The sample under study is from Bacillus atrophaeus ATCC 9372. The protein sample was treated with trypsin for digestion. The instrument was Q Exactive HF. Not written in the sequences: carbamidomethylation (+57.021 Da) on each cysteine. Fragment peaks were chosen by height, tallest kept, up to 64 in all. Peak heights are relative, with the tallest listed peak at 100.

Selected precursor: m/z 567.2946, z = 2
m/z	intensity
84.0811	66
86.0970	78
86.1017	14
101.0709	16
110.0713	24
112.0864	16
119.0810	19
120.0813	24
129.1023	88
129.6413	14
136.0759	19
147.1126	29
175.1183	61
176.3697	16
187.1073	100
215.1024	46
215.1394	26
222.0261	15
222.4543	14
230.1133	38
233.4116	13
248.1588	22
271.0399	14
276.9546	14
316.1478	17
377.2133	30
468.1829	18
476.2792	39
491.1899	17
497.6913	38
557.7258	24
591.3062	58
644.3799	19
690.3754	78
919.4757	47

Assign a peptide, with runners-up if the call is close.
DVTQVDVTTR, 99%

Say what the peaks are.
mz,ion
101.07,imm(Q)
112.09,imm(R-NH3)
175.12,y1
187.11,a2
215.10,b2
230.11,int TQ
316.15,b3
377.21,y3
476.28,y4
591.31,y5
690.38,y6
919.48,y8

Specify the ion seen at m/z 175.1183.
The peak at m/z 175.1183 is assigned to y1, which represents the last residue (R), charge 1+.